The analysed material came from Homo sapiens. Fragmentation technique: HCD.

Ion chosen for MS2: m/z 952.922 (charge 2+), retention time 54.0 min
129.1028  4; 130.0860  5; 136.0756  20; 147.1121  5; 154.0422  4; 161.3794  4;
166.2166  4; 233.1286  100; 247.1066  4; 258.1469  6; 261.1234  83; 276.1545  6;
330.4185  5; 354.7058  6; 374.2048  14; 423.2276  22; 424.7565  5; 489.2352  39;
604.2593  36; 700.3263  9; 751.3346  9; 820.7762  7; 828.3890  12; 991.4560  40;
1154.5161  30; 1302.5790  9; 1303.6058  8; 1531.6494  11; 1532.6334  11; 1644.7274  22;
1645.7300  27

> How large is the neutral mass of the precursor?
M = (m/z − 1.00728) × 2 = 1903.829 Da.

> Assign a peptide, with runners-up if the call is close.
1) PYLDDFYYQNYFEK (secure)

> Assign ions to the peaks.
- 129.1028: y1-H2O
- 130.0860: y1-NH3
- 136.0756: Imm-Y
- 147.1121: y1
- 233.1286: a2
- 258.1469: y2-H2O
- 261.1234: b2
- 276.1545: y2
- 374.2048: b3
- 423.2276: y3
- 489.2352: b4
- 604.2593: b5
- 700.3263: y5
- 751.3346: b6
- 828.3890: y6
- 991.4560: y7
- 1154.5161: y8
- 1531.6494: y11
- 1644.7274: y12
- 1645.7300: y12 13C

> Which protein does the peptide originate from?
Protein PAT1 homolog 1 (PATL1, Q86TB9), residues 426 to 439.

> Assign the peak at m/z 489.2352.
m/z 489.2352 is labelled b4, which refers to the first 4 residues (PYLD), charge 1+.

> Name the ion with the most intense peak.
The signal at m/z 233.1286 is annotated a2: the first 2 residues (PY), charge 1+, minus CO.